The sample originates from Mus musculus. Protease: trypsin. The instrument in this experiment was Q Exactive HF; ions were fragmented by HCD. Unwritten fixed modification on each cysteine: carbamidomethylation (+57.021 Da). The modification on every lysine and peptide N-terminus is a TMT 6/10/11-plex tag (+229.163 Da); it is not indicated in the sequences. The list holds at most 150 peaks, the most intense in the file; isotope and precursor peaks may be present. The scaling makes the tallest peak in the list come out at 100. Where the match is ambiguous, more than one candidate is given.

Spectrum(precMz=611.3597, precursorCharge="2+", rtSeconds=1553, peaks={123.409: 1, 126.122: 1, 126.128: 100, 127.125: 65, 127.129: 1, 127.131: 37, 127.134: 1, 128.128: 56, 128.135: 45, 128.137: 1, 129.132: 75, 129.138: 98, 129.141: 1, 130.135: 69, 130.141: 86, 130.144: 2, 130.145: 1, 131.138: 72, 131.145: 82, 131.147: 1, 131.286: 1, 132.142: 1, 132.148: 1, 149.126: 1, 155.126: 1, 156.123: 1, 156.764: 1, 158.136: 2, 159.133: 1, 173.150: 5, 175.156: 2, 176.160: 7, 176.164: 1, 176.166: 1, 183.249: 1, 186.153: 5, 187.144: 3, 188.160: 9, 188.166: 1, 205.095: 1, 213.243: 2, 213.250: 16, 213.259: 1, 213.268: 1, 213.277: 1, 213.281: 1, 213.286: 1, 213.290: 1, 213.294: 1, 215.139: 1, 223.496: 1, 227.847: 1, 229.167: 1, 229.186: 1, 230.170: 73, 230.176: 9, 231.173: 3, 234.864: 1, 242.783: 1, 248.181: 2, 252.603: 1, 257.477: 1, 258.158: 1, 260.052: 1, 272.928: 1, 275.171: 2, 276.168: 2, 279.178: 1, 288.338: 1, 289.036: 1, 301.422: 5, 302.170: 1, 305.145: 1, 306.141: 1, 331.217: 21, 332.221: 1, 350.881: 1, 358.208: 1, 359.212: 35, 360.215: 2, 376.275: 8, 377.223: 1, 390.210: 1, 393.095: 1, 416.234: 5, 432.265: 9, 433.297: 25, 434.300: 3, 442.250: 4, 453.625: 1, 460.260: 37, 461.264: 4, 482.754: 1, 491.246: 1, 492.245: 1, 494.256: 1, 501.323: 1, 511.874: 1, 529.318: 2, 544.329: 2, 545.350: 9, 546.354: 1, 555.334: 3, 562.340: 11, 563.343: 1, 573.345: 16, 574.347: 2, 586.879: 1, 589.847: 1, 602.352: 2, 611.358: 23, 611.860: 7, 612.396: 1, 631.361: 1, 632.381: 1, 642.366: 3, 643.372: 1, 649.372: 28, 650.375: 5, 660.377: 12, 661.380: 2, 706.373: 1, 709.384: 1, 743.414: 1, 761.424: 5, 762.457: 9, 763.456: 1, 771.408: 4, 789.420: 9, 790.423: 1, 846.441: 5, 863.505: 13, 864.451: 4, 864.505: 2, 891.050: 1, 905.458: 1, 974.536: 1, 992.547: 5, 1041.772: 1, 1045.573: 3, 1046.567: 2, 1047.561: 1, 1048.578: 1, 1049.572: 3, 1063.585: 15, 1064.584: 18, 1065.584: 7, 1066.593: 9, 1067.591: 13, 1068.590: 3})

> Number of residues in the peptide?
A total of 7 residues.

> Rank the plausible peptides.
{"ETISEGK": 0.99}

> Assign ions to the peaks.
y1+ (376.275), y2+ (433.297), y3+ (562.340), y4+ (649.372), y5+ (762.457), y6+ (863.505), b1+ (359.212), b2+ (460.260), b3+ (573.345), b4+ (660.377), b5+ (789.420), b6+ (846.441), y3-H2O+ (544.329), y4-H2O+ (631.361), b2-H2O+ (442.250), b3-H2O+ (555.334), b4-H2O+ (642.366), b5-H2O+ (771.408), a1+ (331.217), a2+ (432.265), a3+ (545.350), a4+ (632.381), a5+ (761.424), precursor-H2O++ (602.352), precursor++ (611.358), int(TI-CO) (187.144), int(TI) (215.139), int(TIS) (302.170), tag ion (230.170), reporter ion (126.122), reporter ion (126.128), reporter ion (127.125), reporter ion (127.129), reporter ion (127.131), reporter ion (127.134), reporter ion (128.128), reporter ion (128.135), reporter ion (128.137), reporter ion (129.132), reporter ion (129.138), reporter ion (129.141), reporter ion (130.135), reporter ion (130.141), reporter ion (130.144), reporter ion (130.145), reporter ion (131.138), reporter ion (131.145), reporter ion (131.147), tag ion isotope (231.173), a1+ isotope (332.221), b1+ isotope (360.215), y2+ isotope (434.300), b2+ isotope (461.264), a3+ isotope (546.354), y3+ isotope (563.343), b3+ isotope (574.347), precursor++ isotope (611.860), b4-H2O+ isotope (643.372), y4+ isotope (650.375), b4+ isotope (661.380), y5+ isotope (763.456), b5+ isotope (790.423), y6+ isotope (864.505)

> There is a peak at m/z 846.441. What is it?
m/z 846.441 is due to b6+, that is, the first 6 residues (ETISEG), charge 1+.

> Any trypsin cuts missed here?
No, none.

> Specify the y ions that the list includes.
y1, y2, y3, y4, y5 and y6.

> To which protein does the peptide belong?
Myelin-oligodendrocyte glycoprotein (Mog, Q61885), residues 102 to 108.